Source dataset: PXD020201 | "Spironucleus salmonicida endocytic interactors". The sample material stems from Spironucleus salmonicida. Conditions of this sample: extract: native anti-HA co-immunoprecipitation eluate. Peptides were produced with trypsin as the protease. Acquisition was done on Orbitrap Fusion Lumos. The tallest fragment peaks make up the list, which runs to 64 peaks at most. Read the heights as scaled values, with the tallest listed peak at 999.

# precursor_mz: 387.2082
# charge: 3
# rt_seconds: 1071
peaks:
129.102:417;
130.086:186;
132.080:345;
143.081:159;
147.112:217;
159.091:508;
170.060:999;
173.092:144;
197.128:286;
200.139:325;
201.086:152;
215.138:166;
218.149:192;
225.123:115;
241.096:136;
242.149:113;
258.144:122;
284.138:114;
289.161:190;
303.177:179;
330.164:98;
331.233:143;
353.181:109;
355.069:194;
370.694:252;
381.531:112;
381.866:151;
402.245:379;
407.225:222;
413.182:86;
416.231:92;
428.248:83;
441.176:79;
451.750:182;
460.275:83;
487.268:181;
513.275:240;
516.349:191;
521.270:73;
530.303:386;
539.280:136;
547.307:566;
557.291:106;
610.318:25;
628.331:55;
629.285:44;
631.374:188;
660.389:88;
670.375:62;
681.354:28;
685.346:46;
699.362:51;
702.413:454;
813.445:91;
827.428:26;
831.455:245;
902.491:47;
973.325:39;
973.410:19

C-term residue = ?
Lysine [K].

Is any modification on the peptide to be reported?
No, there is none to report.

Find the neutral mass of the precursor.
From (m/z − 1.00728) × 3 we get 1158.603 Da.

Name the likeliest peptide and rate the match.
{"WAAEADKLQK": "99%"}

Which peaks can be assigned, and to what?
mz,ion
129.102,y1-H2O
130.086,y1-NH3
147.112,y1
159.091,W immonium
258.144,y2-NH3
381.531,prec-NH3+++
381.866,prec-NH3+++ isotope
407.225,y7-H2O++
416.231,y7++
428.248,internal ADKL
451.750,y8++
487.268,y9++
516.349,y4
631.374,y5
702.413,y6
813.445,y7-H2O
831.455,y7
902.491,y8

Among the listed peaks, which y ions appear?
y1, y4, y5, y6, y7, y8 and y9.

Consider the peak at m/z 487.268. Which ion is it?
For m/z 487.268, the assignment is y9++: the last 9 residues (AAEADKLQK), charge 2+.

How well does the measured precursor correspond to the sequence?
A theoretical m/z of 387.2084 puts the error at -0.5 ppm.